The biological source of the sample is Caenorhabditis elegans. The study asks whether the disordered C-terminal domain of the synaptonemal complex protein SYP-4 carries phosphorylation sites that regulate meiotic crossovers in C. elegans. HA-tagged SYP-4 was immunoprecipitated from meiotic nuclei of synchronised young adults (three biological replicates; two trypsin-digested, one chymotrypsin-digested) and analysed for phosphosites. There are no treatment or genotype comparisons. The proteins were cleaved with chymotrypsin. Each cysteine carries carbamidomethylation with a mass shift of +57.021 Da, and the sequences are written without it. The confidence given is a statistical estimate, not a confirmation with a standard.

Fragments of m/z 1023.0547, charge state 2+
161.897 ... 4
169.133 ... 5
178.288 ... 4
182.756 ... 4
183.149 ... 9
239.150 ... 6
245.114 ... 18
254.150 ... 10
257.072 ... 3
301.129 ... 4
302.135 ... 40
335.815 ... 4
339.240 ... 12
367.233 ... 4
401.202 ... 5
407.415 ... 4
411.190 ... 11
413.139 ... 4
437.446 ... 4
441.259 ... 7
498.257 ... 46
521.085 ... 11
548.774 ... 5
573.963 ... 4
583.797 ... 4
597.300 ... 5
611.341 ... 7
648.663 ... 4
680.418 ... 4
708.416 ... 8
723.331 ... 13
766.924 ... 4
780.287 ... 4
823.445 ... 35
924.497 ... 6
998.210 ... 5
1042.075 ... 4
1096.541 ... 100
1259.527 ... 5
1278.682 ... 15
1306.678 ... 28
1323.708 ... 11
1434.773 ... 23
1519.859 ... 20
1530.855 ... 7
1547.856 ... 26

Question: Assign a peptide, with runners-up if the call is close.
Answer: VRGQPVADTGDPIKIPVGPE (prob. 99%)

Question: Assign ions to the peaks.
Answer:
m/z 239.15: b2-17
m/z 245.11: y2
m/z 254.15: int PVG
m/z 302.14: y3
m/z 339.24: int PIK
m/z 367.23: int IPVG
m/z 401.20: y4
m/z 441.26: b4
m/z 498.26: y5
m/z 548.77: b11^2
m/z 597.30: b12^2
m/z 611.34: y6
m/z 680.42: a7
m/z 708.42: b7
m/z 823.45: b8
m/z 924.50: b9
m/z 1096.54: b11
m/z 1278.68: a13
m/z 1306.68: b13
m/z 1434.77: b14
m/z 1519.86: a15
m/z 1547.86: b15

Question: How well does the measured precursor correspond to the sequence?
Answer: The expected m/z is 1023.0549, making the error -0.2 ppm.

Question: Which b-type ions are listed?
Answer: b4, b7, b8, b9, b11, b12, b13, b14 and b15.

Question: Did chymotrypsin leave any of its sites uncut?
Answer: None were missed.